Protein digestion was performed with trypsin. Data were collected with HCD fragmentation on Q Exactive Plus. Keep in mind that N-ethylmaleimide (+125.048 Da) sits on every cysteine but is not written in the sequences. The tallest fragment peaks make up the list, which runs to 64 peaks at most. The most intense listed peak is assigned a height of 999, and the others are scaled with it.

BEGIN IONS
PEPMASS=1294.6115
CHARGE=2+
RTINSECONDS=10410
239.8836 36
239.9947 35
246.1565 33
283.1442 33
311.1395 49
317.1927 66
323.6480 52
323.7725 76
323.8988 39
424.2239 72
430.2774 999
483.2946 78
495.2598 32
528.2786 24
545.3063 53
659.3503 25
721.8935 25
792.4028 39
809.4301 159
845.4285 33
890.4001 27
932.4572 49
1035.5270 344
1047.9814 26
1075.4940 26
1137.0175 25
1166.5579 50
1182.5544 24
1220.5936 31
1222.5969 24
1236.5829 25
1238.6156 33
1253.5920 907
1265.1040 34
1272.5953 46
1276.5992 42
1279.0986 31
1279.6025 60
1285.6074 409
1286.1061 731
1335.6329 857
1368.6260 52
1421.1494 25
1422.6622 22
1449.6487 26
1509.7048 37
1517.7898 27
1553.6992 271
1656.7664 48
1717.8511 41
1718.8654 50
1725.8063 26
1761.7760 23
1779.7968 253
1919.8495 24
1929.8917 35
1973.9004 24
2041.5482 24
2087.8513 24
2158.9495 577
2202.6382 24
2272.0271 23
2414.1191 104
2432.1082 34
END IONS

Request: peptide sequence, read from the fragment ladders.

A precursor at m/z 1294.6115 with charge 2+ means a neutral mass of 2587.208 Da.

The y series is read from the C-terminus and starts from water plus a proton (19.018):
y2 246.1565: +227.1387 = maybe A + R, or L/I + N, or Q + V; order not shown
y3 317.1927: +71.0362 = A
y4 430.2774: +113.0847 = L/I
y5 545.3063: +115.0289 = D
y6 659.3503: +114.0440 = N
y7 845.4285: +186.0782 = W
y8 932.4572: +87.0287 = S
y10 1166.5579: +234.1007 = maybe A + Y, or F + S, or H + P; order not shown
y11 1253.5920: +87.0341 = S
y12 1368.6260: +115.0340 = D
y14 1553.6992: +185.0732 = maybe A + N, or G + Q; order not shown
y16 1779.7968: +226.0976 = maybe E + P; order not shown
Whole peptide (MH+) minus the last y ion: 808.42 = a stretch of undetermined residues

b ladder as read from the N-terminus, with a proton (1.007) as the base:
b2 311.1395: +310.1322 = maybe F + Y; order not shown
b3 424.2239: +113.0844 = L/I
b4 495.2598: +71.0359 = A
b(n) 809.4301: +314.1703 = maybe K + W; order not shown
b(n) 1035.5270: +226.0969 = maybe E + P; order not shown
b(n) 1335.6329: +300.1059 = maybe H + Y, or N + W; order not shown
b(n) 1422.6622: +87.0293 = S
b(n) 1509.7048: +87.0426 = S
b(n) 1656.7664: +147.0616 = F
b(n) 1929.8917: +273.1253 = maybe S + W; order not shown
b(n) 2158.9495: +229.0578 = maybe D + N; order not shown
b(n) 2272.0271: +113.0776 = L/I
b(n) 2414.1191: +142.0920 = maybe A + A
The last b ion falls 156.09 short of MH+ minus water, which corresponds to R

Given the precursor mass, the b ion at 2414.1191 and the y ion at 246.1565 break bonds that are 71.05 apart: A

Together the steps give [gap 310.1322]LA[gap 314.1703][gap 226.0969][gap 185.0732]DSSFSWNDLAAR, with each open stretch written as its mass. Each L may be isoleucine.

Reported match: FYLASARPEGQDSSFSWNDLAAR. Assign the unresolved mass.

310.1322: FY, 310.132 by calculation
314.1703: SAR, 314.170 by calculation
226.0969: PE, 226.095 by calculation
185.0732: GQ, 185.080 by calculation
Calculated mass 2587.209 Da; observed 2587.208 Da.

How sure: confident, 99%
Explained peaks:
y2	246.1565
a2	283.1442
b2	311.1395
y3	317.1927
b3	424.2239
y4	430.2774
b4	495.2598
y5-NH3	528.2786
y5	545.3063
y6	659.3503
b7-NH3	792.4028
b7	809.4301
y7	845.4285
y16++	890.4001
y8	932.4572
b9	1035.5270
y10	1166.5579
y11	1253.5920
precursor-H2O++	1285.6074
precursor-NH3++	1286.1061
b12	1335.6329
y12	1368.6260
b13	1422.6622
b14	1509.7048
y14	1553.6992
b15	1656.7664
y16-H2O	1761.7760
y16	1779.7968
b17	1929.8917
b19	2158.9495
b20	2272.0271
b22	2414.1191